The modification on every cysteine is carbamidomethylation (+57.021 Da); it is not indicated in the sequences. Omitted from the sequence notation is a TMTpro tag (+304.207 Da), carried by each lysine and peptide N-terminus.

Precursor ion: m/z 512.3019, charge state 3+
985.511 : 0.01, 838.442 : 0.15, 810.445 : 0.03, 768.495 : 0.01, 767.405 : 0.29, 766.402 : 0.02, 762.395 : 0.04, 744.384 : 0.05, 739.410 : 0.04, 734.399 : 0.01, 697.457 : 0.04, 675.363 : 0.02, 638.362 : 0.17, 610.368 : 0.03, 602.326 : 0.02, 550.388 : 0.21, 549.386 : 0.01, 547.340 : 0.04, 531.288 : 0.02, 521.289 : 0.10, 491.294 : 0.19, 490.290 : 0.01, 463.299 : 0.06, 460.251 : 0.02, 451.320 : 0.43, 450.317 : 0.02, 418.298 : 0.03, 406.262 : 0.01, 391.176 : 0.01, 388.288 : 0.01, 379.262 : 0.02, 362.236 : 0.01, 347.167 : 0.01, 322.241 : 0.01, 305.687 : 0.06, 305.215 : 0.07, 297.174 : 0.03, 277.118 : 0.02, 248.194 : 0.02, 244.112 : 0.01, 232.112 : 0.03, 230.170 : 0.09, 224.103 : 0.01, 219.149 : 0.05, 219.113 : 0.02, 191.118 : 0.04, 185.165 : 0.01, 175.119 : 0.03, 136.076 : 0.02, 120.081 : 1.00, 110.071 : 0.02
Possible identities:
  WFEAFVK (99%)
Modifications: only the fixed ones
Formula: C64[13C]14H113N11[15N]4O16
Theoretical neutral mass: 1533.8841 Da
Explained intensity: 76%
Order taken from the database: none
Explained peaks:
* 120.081 = imm. F
* 451.320 = y1
* 767.405 = b3
* 550.388 = y2
* 491.294 = b1
* 638.362 = b2
* 838.442 = b4
* 305.215 = intact tag
* 463.299 = a1
* 739.410 = a3
* 697.457 = y3
* 191.118 = internal AF-CO
* 610.368 = a2
* 810.445 = a4
* 277.118 = internal FE
* 219.113 = internal AF
* 985.511 = b5
* 768.495 = y4

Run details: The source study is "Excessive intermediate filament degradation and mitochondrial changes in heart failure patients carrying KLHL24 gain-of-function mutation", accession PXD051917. Species of origin: Homo sapiens. The digesting enzyme was trypsin. The instrument was Orbitrap Exploris 480, and the fragmentation method was HCD.